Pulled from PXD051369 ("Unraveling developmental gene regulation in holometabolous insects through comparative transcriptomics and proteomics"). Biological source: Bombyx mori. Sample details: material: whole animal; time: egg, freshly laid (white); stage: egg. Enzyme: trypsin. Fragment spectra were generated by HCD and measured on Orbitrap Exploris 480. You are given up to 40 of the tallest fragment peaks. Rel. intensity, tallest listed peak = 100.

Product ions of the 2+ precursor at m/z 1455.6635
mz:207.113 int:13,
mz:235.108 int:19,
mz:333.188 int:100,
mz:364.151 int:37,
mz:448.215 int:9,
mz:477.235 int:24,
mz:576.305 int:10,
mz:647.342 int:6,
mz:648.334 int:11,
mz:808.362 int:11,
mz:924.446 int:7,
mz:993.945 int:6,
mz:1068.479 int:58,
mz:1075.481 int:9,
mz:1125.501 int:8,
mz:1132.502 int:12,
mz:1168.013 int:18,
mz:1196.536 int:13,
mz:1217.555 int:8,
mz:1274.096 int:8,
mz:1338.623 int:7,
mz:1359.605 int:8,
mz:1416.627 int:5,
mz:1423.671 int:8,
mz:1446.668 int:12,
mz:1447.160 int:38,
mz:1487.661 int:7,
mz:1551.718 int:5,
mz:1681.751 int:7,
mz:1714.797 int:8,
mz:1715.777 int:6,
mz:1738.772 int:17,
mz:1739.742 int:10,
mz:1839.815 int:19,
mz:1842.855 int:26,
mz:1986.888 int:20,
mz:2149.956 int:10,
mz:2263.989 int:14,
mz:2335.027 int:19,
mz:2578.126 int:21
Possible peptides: {"AYELVANYFTGH(cam)QYQPYC(cam)SIDGTR": "highly likely, 90%"}
Modifications: carbamidomethylation on H12 and carbamidomethylation on C18
Matched intensity: 96%
Cleavages seen: 18 of 23
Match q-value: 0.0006
Measured neutral mass: 2909.312 Da
Fragment ions:
207.11	a2
235.11	b2
333.19	y3
364.15	b3
448.22	y4
477.24	b4
576.31	b5
647.34	b6
648.33	y6
808.36	y7
924.45	b8
993.95	y16²⁺
1068.48	y9
1075.48	y17²⁺
1132.50	y18²⁺
1168.01	y19²⁺
1196.54	y10
1217.56	y20²⁺
1274.10	y21²⁺
1338.62	y22²⁺
1359.61	y11
1423.67	b12
1446.67	precursor-H2O²⁺
1447.16	precursor-NH3²⁺
1487.66	y12
1551.72	b13
1681.75	y13
1714.80	b14
1738.77	y14
1839.82	y15
1842.86	b15
1986.89	y16
2149.96	y17
2263.99	y18
2335.03	y19
2578.13	b21